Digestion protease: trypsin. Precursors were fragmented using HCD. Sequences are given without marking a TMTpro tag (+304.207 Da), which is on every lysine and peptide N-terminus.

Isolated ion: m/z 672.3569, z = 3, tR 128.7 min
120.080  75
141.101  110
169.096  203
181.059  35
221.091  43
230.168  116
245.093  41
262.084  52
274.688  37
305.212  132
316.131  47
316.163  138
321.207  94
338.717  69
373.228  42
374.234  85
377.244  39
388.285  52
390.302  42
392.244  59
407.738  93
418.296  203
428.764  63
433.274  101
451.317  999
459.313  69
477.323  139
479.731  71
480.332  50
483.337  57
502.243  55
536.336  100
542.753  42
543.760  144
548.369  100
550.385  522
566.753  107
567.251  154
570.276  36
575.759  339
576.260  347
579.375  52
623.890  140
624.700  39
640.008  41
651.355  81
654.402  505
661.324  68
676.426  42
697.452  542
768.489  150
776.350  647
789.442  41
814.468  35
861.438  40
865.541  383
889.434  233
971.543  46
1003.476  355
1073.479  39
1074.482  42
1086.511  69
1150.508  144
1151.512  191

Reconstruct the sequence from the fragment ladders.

Precursor neutral mass is 2014.049 Da (m/z 672.3569, charge state 3+).

Take water plus a proton (19.018) as the start and read the y series from the C-terminus:
y1 451.317: +432.299 = K(+304.21)
y2 550.385: +99.068 = V
y3 697.452: +147.067 = F
y4 768.489: +71.037 = A
y5 865.541: +97.052 = P
Remainder from the last y ion to MH+: 1149.52 = an open gap

With a proton (1.007) as the starting point, the b ladder from the N-terminus reads:
b1 418.296: +417.289 = L/I with the terminal +304.21
b2 661.324: +243.028 = Y(+79.97)
b3 776.350: +115.026 = D
b4 889.434: +113.084 = L/I
b5 1003.476: +114.042 = N
b6 1150.508: +147.032 = M(+15.99)

The matched peptide reads LY[Phospho]DLNM[Oxidation]PAFVK and has a calculated mass of 2014.050 Da. Caveat: nothing in these steps tells L from I.

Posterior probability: 99%
Annotated peaks:
120.080	F immonium
141.101	int PA-CO
169.096	int PA
245.093	int M[Oxidation]P
262.084	int NM[Oxidation]
305.212	whole tag
316.131	int M[Oxidation]PA
316.163	int PAF
390.302	a1
418.296	b1
433.274	y5++
451.317	y1
550.385	y2
661.324	b2
697.452	y3
768.489	y4
776.350	b3
861.438	a4
865.541	y5
889.434	b4
1003.476	b5
1086.511	b6-CH4SO
1150.508	b6
1151.512	b6 iso1